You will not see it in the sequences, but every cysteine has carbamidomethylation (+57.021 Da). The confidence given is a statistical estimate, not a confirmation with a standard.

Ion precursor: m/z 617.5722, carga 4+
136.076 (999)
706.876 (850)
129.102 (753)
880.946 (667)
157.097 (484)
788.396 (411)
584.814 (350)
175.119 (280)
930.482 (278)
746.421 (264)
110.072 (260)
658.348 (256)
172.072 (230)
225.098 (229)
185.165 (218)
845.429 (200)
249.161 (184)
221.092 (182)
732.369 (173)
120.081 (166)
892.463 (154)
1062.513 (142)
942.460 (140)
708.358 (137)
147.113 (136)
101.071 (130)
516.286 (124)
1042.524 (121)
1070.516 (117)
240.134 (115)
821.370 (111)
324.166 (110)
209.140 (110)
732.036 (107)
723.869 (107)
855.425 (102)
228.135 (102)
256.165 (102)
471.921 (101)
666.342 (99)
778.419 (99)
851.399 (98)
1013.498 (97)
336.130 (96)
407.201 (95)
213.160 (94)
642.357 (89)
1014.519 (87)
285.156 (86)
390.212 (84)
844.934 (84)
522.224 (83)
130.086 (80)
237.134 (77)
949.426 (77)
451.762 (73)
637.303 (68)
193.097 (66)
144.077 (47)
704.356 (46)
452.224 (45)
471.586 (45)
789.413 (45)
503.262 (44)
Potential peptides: {"(+43.01)-LVQSHVANYPFHERPPTYLR": "80%"}
Explained peaks: 101.071 -> Imm-Q; 110.072 -> Imm-H; 120.081 -> Imm-F; 129.102 -> a1; 136.076 -> Imm-Y; 157.097 -> b1; 175.119 -> y1; 209.140 -> internal-HV-CO; 225.098 -> internal-SH; 228.135 -> internal-VQ; 237.134 -> internal-HV; 256.165 -> b2; 285.156 -> internal-VAN; 324.166 -> internal-SHV; 390.212 -> y9(3+); 451.762 -> y7(2+); 452.224 -> internal-VQSH; 471.586 -> y11(3+); 516.286 -> y8(2+); 584.814 -> y9(2+); 658.348 -> y10(2+); 666.342 -> y16(3+); 706.876 -> y11(2+); 746.421 -> y6; 778.419 -> b7; 845.429 -> y13(2+); 880.946 -> y14(2+); 892.463 -> b8; 930.482 -> y15(2+); 1042.524 -> y17(2+)

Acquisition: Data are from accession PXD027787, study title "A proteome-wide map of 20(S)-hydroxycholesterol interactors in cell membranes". Organism(s): Mus musculus. Recorded for this sample: strain: NIH3T3; material: cell lysate; extract: biotinylated 20(S)-hydroxycholesterol probe pulldown. The peptides come from proteins digested with trypsin. Precursors were fragmented using HCD.